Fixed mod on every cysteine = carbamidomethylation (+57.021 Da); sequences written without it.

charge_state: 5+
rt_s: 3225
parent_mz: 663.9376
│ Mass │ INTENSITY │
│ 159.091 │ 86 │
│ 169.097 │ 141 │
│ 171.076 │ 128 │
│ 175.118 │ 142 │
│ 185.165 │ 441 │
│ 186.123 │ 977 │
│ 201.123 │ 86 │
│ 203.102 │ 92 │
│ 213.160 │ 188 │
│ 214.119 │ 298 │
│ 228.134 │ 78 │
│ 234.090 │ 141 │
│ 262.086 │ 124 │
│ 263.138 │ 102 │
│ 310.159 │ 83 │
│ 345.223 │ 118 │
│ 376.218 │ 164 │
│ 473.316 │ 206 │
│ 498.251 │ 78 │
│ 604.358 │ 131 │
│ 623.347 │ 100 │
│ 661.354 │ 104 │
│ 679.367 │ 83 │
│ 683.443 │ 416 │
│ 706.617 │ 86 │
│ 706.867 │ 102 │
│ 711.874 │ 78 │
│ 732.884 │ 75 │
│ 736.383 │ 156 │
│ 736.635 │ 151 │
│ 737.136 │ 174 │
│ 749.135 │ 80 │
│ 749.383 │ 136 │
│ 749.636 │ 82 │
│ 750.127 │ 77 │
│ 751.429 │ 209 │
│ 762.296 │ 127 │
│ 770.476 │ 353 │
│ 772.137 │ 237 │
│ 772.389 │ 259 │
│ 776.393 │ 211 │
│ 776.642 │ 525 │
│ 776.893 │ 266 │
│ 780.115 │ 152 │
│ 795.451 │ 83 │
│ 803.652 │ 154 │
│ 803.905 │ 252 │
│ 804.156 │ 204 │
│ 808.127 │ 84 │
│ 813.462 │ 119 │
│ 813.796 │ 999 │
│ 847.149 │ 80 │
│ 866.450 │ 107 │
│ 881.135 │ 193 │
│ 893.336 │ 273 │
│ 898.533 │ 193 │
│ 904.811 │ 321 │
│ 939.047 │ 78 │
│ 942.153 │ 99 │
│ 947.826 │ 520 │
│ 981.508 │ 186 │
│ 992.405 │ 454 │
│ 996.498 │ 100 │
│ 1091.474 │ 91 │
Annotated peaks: 175.118 [y1 +R], 345.223 [y3 +AV], 473.316 [y4 +K], 604.358 [y5 +M], 751.429 [y6 +F], 376.218 [y6(2+)], 866.450 [y7 +D], 498.251 [y8(2+) +E], 881.135 [y22(3+)], 904.811 [y23(3+) +A], 947.826 [y24(3+) +E], 981.508 [y25(3+) +T], 214.119 [b2 +NV], 186.123 [a2]
Hits:
* NVCTEAGLFAIRAEREYVIQEDFMKAVR [probable]
Modified residues: only the fixed ones | Matched intensity: 29% | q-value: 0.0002

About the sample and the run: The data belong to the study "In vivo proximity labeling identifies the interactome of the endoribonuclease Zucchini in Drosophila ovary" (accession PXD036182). Sample from Drosophila melanogaster. Conditions of this sample: material: ovary; extract: streptavidin-enriched biotinylated peptides. The digesting enzyme was trypsin. Fragmentation by HCD; spectra measured on Orbitrap Eclipse.